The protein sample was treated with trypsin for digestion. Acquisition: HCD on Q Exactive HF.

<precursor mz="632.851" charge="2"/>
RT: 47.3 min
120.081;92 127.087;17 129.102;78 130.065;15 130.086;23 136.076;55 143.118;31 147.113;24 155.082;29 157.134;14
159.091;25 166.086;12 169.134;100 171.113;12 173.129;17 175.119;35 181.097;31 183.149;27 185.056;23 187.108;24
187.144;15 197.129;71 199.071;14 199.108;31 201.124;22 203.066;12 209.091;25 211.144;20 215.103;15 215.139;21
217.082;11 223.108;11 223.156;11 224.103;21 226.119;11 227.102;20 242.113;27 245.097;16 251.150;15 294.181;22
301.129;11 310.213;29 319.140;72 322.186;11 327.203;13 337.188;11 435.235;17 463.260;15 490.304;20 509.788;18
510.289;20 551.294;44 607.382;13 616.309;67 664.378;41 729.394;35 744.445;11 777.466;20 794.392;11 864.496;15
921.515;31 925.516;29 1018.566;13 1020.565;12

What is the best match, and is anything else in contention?
1. EPIPVLPTVHY (0.99)

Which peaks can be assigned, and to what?
319.140	y(2)
616.309	y(5)
729.394	y(6)
925.516	y(8)
463.260	y(8)^2+
227.102	b(2)
301.129	y(2)-18
209.091	b(2)-18
199.108	a(2)
310.213	internal IPV
435.235	internal PTVH
607.382	internal PVLPTV
136.076	Imm-Y

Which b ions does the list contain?
b2.

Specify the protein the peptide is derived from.
Succinate dehydrogenase [ubiquinone] flavoprotein subunit, mitochondrial (Sdha, Q8K2B3), residues 398 to 408.